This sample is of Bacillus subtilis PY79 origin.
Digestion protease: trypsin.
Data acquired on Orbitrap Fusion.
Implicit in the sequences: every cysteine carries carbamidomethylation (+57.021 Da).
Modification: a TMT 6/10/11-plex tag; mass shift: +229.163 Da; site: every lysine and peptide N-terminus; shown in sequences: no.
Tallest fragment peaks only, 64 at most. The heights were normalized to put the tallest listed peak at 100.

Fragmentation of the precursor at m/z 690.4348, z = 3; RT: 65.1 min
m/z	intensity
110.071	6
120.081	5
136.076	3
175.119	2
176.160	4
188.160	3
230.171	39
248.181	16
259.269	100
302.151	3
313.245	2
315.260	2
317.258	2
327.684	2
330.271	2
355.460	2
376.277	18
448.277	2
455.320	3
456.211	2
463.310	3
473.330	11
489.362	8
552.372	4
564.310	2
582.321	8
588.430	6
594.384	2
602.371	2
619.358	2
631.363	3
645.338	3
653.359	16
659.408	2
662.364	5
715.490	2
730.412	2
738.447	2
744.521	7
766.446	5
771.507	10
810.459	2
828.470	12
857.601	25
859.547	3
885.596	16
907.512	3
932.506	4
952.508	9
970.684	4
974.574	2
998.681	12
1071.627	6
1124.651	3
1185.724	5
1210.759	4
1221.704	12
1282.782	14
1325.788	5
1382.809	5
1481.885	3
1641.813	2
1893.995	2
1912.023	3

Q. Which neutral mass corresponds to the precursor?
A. That works out to 2068.283 Da: (m/z − 1.00728) × 3.

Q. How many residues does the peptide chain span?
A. 13 residues in total.

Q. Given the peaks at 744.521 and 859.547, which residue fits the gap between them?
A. The separation is 115.026, consistent with asparagine (N) with deamidation at residue mass 115.027.

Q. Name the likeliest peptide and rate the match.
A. KQGILPDN(+0.98)GVVLK
Match probability: 0.99

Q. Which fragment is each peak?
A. 230.17 intact tag, 857.60 a(4)+, 376.28 y(1)+, 885.60 b(4)+, 998.68 b(5)+, 489.36 y(2)+, 744.52 y(5)+, 1071.63 y(8)+, 588.43 y(3)+, 1382.81 b(9)+, 1325.79 b(8)+, 970.68 a(5)+, 1210.76 b(7)+, 859.55 y(6)+, 1481.89 b(10)+, 715.49 b(2)+, 974.57 y(7)+

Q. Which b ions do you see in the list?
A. b2, b4, b5, b7, b8, b9 and b10.

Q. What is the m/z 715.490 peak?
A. Ion: b(2)+. m/z: 715.490. Corresponds to the first 2 residues (KQ), charge 1+.

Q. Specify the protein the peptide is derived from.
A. Phosphoglucomutase (pgcA, P18159), residues 342 to 354.

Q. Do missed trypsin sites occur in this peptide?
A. 1 altogether: after K1.